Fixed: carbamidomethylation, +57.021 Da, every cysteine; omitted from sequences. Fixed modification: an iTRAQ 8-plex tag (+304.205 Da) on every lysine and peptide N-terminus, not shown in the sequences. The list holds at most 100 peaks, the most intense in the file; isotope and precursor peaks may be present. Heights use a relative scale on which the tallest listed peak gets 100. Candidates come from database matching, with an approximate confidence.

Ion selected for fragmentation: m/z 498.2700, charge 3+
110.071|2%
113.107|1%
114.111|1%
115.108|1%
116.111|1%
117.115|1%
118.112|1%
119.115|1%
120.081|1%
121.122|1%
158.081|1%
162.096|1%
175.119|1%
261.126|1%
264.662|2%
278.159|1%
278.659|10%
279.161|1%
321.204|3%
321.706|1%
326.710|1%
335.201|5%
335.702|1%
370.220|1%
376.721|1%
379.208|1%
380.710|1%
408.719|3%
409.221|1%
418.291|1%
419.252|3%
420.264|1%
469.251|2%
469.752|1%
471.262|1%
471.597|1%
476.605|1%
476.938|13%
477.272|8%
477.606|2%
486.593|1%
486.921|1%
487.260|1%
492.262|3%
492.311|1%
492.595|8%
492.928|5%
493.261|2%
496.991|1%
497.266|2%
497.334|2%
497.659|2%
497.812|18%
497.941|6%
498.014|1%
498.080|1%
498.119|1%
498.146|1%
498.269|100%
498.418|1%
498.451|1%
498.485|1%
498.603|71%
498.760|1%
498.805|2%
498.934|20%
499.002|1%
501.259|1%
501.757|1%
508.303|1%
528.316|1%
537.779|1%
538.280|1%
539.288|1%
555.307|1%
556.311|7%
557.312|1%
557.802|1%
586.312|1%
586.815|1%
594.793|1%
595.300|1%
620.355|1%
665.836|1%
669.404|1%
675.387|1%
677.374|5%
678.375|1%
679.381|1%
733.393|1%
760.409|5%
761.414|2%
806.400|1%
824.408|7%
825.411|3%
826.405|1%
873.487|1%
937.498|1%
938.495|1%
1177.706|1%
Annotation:
175.119,y1 +R
379.208,y3 +GF
620.355,y5 +QI
677.374,y6 +G
824.408,y7 +M[Oxidation]
937.498,y8 +I
469.251,y8^2
537.779,y9^2 +H
419.252,b1 +N
556.311,b2 +H
278.659,b2^2
669.404,b3 +I
335.201,b3^2
408.719,b4^2 +M[Oxidation]
501.259,b6^2 +GQ
557.802,b7^2 +I
586.312,b8^2 +G
760.409,y7-CH4SO
873.487,y8-CH4SO
528.316,a2
476.938,precursor-CH4SO^3
492.262,precursor-H2O^3
492.595,precursor-NH3^3
498.269,precursor^3
261.126,internal IM[Oxidation]
110.071,Imm-H
113.107,tag reporter
114.111,tag reporter
115.108,tag reporter
116.111,tag reporter
117.115,tag reporter
118.112,tag reporter
119.115,tag reporter
121.122,tag reporter
279.161,b2^2+i
335.702,b3^2+i
409.221,b4^2+i
469.752,y8^2+i
477.272,precursor-CH4SO^3+i
477.606,precursor-CH4SO^3+2i
492.928,precursor-NH3^3+i
493.261,precursor-NH3^3+2i
501.757,b6^2+i
538.280,y9^2+i
557.312,b2+i
586.815,b8^2+i
678.375,y6+i
679.381,y6+2i
761.414,y7-CH4SO+i
825.411,y7+i
938.495,y8+i
Interpretation: NHIM[Oxidation]GQIGFR
Match probability: 99%
PTMs: oxidation on M4; Molecular formula: C58[13C]7H105N20[15N]O17S; Monoisotopic mass: 1491.7923 Da; Mass error: -2.8 ppm; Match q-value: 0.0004; Measured neutral mass: 1491.788 Da; Order not shown by the fragments: none

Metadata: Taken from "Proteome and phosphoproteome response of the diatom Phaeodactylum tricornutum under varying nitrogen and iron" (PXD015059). Material from Phaeodactylum tricornutum was analysed. The sample: material: cells. Digestion was done with trypsin. Acquired on LTQ Orbitrap Velos.